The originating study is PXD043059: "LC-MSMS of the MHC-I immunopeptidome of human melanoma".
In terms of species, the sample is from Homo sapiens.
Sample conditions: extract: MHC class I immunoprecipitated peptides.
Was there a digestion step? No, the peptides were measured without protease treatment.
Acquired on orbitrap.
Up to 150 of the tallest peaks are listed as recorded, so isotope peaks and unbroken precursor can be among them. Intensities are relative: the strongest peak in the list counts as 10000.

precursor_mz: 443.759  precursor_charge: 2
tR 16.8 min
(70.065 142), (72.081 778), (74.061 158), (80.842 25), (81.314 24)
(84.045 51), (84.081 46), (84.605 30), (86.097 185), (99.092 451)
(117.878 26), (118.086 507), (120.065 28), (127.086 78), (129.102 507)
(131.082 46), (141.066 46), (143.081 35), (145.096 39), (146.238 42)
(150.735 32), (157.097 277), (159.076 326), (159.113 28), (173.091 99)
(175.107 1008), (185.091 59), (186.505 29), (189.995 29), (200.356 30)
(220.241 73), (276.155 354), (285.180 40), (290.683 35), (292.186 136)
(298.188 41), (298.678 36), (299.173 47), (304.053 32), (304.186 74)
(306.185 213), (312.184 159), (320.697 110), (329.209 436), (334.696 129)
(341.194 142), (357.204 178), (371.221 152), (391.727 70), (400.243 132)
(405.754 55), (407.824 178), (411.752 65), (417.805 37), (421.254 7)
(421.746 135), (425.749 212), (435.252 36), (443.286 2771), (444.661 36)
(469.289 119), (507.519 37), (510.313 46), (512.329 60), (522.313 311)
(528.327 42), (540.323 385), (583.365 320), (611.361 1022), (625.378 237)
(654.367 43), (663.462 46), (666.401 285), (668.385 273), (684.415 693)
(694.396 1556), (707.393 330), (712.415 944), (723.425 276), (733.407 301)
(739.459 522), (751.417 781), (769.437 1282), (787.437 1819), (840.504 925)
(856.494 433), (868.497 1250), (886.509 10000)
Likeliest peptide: SPRKAATGV (prob. 0.99)
PTMs: none
Formula: C37H67N13O12
Calculated monoisotopic mass: 885.5032 Da
Explained intensity: 61%
Backbone bonds with an ion: 8 of 8
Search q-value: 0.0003
Protein: Protein kinase C and casein kinase substrate in neurons protein 3 (PACSIN3, Q9UKS6)
Protein's organism: Homo sapiens
Neutral mass: 885.503 Da
Residues the ladder does not order: none
Ion assignments:
70.065 → Imm-P
72.081 → Imm-V
74.061 → Imm-T
84.081 → Imm-K-NH3
118.086 → y1
157.097 → a2
175.107 → y2
185.091 → b2
276.155 → y3
306.185 → b6^2
341.194 → b3
391.727 → y8-NH3^2
400.243 → y8^2
435.252 → precursor-NH3^2
469.289 → b4
512.329 → a5
522.313 → b5-H2O
540.323 → b5
583.365 → a6
611.361 → b6
625.378 → internal PRKAAT
684.415 → y7-H2O
694.396 → b7-H2O
712.415 → b7
751.417 → b8-H2O
769.437 → b8
886.509 → precursor